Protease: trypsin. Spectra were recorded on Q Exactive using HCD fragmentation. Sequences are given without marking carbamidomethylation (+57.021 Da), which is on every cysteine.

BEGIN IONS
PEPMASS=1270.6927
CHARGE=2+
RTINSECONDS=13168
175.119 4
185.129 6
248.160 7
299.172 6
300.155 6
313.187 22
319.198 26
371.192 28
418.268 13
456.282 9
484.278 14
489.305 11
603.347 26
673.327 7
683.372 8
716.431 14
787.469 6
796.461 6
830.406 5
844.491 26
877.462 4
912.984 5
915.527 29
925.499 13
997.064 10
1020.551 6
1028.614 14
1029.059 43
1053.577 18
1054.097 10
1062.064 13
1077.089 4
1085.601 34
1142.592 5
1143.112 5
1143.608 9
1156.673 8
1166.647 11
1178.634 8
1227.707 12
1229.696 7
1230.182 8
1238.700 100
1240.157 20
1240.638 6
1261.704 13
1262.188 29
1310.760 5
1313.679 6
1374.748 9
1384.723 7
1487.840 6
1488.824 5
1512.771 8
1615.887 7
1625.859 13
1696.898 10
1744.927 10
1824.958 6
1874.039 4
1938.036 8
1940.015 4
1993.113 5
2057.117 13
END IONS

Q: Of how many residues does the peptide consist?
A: 25 residues in total.

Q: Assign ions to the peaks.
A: b2 = 185.129 | y2 = 248.160 | AIN internal = 299.172 | IAD internal = 300.155 | PSK internal = 313.187 | y3 = 319.198 | b4 = 371.192 | y4 = 418.268 | a5 = 456.282 | b5 = 484.278 | y5 = 489.305 | y6 = 603.347 | PSKEQL internal = 683.372 | y7 = 716.431 | y8 = 787.469 | b8 = 796.461 | y9 = 844.491 | b17^2 = 877.462 | b18^2 = 912.984 | y10 = 915.527 | b9 = 925.499 | y20-CH4SO^2 = 997.064 | y20-NH3^2 = 1020.551 | y11 = 1028.614 | y20^2 = 1029.059 | b21^2 = 1062.064 | y21-NH3^2 = 1077.089 | y21^2 = 1085.601 | y22^2 = 1143.112 | y22^2 iso1 = 1143.608 | y12 = 1156.673 | b11 = 1166.647 | y23^2 = 1178.634 | y13 = 1227.707 | parent-CH4SO^2 = 1238.700 | parent-NH3^2 = 1262.188 | b12 = 1313.679 | y14 = 1374.748 | b13 = 1384.723 | y15 = 1487.840 | b14 = 1512.771 | y16 = 1615.887 | b15 = 1625.859 | b16 = 1696.898 | y17 = 1744.927 | b18 = 1824.958 | b19-CH4SO = 1874.039 | b19 = 1938.036 | y20-CH4SO = 1993.113 | y20 = 2057.117

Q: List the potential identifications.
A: AIADLPSKEQLM(+15.99)AQIAGAINAVATK
Assignment confidence: 99%

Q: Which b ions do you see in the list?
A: b2, b4, b5, b8, b9, b11, b12, b13, b14, b15, b16, b17, b18, b19 and b21.

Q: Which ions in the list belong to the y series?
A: y2, y3, y4, y5, y6, y7, y8, y9, y10, y11, y12, y13, y14, y15, y16, y17, y20, y21, y22 and y23.

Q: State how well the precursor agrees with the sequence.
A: Compared with the calculated m/z (1270.6913), the error amounts to +1.1 ppm.